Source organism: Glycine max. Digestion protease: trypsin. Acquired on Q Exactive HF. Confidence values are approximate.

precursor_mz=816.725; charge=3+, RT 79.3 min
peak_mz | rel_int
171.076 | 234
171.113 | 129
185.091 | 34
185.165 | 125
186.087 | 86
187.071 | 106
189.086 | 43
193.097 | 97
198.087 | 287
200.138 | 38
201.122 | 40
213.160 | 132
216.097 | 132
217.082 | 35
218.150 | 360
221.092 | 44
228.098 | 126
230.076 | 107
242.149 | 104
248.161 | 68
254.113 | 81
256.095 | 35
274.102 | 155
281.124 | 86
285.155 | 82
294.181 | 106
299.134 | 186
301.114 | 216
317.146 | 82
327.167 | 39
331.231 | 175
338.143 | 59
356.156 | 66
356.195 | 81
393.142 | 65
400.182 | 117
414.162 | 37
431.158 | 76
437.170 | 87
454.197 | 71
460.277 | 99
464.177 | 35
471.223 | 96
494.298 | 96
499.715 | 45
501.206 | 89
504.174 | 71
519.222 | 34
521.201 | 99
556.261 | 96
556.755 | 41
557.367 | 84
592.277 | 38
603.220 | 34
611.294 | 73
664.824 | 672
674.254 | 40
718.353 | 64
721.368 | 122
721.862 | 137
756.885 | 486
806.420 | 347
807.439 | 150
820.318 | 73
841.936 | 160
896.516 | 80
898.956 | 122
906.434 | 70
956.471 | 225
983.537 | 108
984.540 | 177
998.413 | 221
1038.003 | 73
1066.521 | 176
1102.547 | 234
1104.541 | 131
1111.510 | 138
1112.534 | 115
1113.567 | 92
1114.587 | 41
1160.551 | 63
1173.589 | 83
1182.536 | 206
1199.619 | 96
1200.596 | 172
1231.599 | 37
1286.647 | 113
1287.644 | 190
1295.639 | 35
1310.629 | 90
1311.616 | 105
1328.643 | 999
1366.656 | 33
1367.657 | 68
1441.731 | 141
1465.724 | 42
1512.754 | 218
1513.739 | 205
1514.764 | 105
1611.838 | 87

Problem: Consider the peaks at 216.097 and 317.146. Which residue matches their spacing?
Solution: The difference is 101.049, which corresponds to threonine (T), residue mass 101.048.

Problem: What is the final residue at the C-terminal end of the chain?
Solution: Lysine, written K.

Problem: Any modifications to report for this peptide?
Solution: Negative.

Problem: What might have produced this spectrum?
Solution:
  GASTGYDNAVALPAGGRGDEEELAK	almost certain, 99%

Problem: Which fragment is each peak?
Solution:
218.15  y(2)
331.23  y(3)
460.28  y(4)
718.35  y(6)
1160.55  y(11)
1231.60  y(12)
1328.64  y(13)
664.82  y(13)++
1441.73  y(14)
721.37  y(14)++
1512.75  y(15)
756.89  y(15)++
1611.84  y(16)
806.42  y(16)++
841.94  y(17)++
898.96  y(18)++
956.47  y(19)++
1038.00  y(20)++
1066.52  y(21)++
216.10  b(3)
317.15  b(4)
200.14  y(2)-H2O
201.12  y(2)-NH3
1310.63  y(13)-H2O
1311.62  y(13)-NH3
198.09  b(3)-H2O
299.13  b(4)-H2O
356.16  b(5)-H2O
519.22  b(6)-H2O
820.32  b(9)-NH3
171.08  int. ST-H2O
171.11  int. AV
186.09  int. NA
189.09  int. ST
193.10  int. GY-CO
221.09  int. GY
230.08  int. DN
242.15  int. AVA
285.16  int. NAV
301.11  int. DNA
356.20  int. NAVA
393.14  int. YDN
400.18  int. DNAV
464.18  int. YDNA

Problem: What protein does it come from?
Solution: 33 kDa subunit of oxygen evolving system of photosystem II (LOC100792252, I1MNK0), residues 246 to 270 (other genes whose proteins hold it: 4).

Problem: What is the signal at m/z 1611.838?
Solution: The ion at m/z 1611.838 is y(16), corresponding to the last 16 residues (VALPAGGRGDEEELAK), charge 1+.

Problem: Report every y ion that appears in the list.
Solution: y2, y3, y4, y6, y11, y12, y13, y14, y15, y16, y17, y18, y19, y20 and y21.